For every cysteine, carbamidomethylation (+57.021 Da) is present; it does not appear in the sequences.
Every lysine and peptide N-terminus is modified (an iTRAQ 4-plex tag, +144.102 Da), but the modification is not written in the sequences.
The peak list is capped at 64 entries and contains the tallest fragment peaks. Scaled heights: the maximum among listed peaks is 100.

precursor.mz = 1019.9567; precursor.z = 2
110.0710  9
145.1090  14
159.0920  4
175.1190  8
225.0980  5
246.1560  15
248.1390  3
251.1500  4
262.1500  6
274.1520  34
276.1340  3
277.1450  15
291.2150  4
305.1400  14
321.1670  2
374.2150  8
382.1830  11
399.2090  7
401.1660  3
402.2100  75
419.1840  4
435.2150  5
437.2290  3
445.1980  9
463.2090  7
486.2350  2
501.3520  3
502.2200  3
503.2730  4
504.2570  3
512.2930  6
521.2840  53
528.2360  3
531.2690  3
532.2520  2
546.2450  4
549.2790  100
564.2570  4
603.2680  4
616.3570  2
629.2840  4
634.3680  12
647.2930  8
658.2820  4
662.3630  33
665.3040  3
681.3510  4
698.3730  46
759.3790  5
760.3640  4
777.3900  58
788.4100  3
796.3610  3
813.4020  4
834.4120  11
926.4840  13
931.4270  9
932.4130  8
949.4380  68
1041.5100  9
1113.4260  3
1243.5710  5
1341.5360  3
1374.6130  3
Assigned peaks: 175.12 [y1 +R], 262.15 [y2 +S], 399.21 [y3 +H], 512.29 [y4 +L], 698.37 [y5 +W], 813.40 [y6 +D], 926.48 [y7 +I], 1041.51 [y8 +D], 1243.57 [y10 +SD], 1374.61 [y11 +M], 305.14 [b1 +C], 463.21 [b3 +GT], 564.26 [b4 +T], 665.30 [b5 +T], 1113.43 [b9], 1341.54 [b11 +ID], 382.18 [y3-NH3], 681.35 [y5-NH3], 445.20 [b3-H2O], 546.25 [b4-H2O], 647.29 [b5-H2O], 277.15 [a1], 435.22 [a3], 437.23 [internal-WLH], 110.07 [immonium H], 159.09 [immonium W], 145.11 [tag ion]
Peptide call: CGTTTMSDDIDWLHSR
Confidence: 99%
Competing matches: none found
Chemical formula: C81[13C]3H131N24[15N]O30S2; Calculated mass: 2037.9006 Da; Explained intensity: 29%; From protein: A-kinase anchor protein 4 (Akap4, Q60662); Taxon: Mus musculus

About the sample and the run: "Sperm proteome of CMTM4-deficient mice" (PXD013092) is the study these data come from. Organism(s): Mus musculus. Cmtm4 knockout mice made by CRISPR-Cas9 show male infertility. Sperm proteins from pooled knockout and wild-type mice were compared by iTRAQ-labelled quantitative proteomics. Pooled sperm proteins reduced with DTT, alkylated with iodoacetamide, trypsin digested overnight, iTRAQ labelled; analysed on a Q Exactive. The sample: material: sperm; itraq mix: Cmtm4 knockout and wild type. For digestion, trypsin was used. Analysis was carried out on Q Exactive.